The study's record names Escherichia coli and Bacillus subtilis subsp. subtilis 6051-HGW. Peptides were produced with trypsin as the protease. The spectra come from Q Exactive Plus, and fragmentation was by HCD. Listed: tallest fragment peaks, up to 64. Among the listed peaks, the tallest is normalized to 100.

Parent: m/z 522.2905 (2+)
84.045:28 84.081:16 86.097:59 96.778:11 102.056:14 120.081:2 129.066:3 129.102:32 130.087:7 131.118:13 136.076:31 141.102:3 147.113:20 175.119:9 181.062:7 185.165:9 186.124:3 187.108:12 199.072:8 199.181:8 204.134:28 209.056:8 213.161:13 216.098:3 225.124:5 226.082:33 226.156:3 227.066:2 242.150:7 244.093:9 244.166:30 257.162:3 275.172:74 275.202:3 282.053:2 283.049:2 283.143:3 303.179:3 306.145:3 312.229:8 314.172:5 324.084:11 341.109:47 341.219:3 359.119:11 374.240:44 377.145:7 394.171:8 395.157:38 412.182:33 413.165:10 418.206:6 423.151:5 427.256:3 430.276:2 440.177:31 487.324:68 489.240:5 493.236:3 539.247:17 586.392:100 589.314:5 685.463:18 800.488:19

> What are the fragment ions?
586.392: y6
275.172: y3
487.324: y5
86.097: immonium L/I
341.109: b3-H2O
374.240: y4
226.082: b2-H2O
129.102: y1-H2O
440.177: b4-H2O
244.166: y5++
204.134: y2
84.045: immonium E-H2O
147.113: y1
800.488: y8
685.463: y7
539.247: b5-H2O
84.081: immonium K-NH3
102.056: a1
213.161: int. VL
187.108: y2-NH3
359.119: b3
185.165: int. VL-CO
244.093: b2
312.229: int. VVL
130.087: y1-NH3
314.172: int. DVV
186.124: y2-H2O
427.256: int. DVVL
257.162: y3-H2O
216.098: a2
129.066: int. AG
341.219: int. LVAG
227.066: b2-NH3

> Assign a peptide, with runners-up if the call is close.
ENDVVLVAGK
Reliability: high, 99%

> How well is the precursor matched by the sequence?
The calculated value is m/z 522.2902, and the resulting error is +0.5 ppm.

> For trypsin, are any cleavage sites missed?
Missed cleavages: none.